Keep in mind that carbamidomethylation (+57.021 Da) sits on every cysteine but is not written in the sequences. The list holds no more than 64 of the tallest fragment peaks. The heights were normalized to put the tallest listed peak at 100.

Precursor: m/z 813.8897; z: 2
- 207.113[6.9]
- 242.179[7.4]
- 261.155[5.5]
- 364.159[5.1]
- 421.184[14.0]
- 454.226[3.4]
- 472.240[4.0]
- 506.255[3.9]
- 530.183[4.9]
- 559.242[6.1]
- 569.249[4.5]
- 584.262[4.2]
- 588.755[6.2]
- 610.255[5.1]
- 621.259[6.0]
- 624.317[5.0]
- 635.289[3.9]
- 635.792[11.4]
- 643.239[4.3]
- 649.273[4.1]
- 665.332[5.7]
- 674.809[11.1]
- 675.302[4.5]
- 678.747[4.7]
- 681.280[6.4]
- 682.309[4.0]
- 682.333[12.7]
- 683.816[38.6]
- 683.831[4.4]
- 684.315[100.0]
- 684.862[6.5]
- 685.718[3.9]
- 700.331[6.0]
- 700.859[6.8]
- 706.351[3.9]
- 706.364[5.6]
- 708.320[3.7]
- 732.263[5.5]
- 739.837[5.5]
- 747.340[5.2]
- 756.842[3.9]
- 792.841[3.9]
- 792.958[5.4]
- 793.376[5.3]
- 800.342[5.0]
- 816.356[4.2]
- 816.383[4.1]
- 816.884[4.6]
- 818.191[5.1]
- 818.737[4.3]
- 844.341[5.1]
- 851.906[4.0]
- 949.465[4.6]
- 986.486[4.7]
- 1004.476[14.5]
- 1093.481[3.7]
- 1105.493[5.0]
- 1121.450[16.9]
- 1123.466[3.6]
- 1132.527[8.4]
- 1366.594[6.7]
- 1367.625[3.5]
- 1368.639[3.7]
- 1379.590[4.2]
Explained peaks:
- 1132.53: y11
- 635.29: y12++
- 683.82: y13++
- 261.16: b2
- 624.32: b5
- 506.26: y4-NH3
- 674.81: y13-H2O++
- 675.30: y13-NH3++
- 682.31: b13-H2O++
Sequence: FIPHEGPGPGDYNVK
Assignment confidence: toss-up
Neutral mass: 1625.765 Da

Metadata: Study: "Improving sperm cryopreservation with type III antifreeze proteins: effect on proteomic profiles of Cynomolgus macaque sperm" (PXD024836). Sample conditions: organism: Macaca fascicularis; material: sperm. Protein cleavage by trypsin. Instrument: timsTOF Pro.